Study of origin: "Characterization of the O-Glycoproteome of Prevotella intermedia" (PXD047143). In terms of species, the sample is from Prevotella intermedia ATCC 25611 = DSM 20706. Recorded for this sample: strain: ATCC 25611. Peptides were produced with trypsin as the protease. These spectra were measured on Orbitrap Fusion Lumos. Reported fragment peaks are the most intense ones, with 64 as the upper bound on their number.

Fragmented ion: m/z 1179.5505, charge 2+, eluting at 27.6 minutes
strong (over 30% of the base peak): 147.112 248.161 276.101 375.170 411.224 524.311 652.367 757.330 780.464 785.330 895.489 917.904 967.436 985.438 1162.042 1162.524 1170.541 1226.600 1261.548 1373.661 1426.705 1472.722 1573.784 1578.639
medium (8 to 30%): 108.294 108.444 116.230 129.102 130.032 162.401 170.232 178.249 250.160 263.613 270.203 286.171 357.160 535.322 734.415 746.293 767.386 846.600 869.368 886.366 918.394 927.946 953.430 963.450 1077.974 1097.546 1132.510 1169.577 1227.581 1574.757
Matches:
* C(+71.04)TVESGHTVFESDDKGALYTK	75%
Observed mass: 2357.086 Da
Ions assigned: y1-H2O (129.102) | y1 (147.112) | y2 (248.161) | b2 (276.101) | b3-H2O (357.160) | b3 (375.170) | y3 (411.224) | y4 (524.311) | y6 (652.367) | a7 (757.330) | y7 (780.464) | b7 (785.330) | b8 (886.366) | y8 (895.489) | b17++ (917.904) | y17++ (927.946) | b9-H2O (967.436) | b9 (985.438) | y10 (1097.546) | b10 (1132.510) | p-H2O++ (1170.541) | y11 (1226.600) | b11 (1261.548) | y12 (1373.661) | y13 (1472.722) | y14 (1573.784) | b14 (1578.639)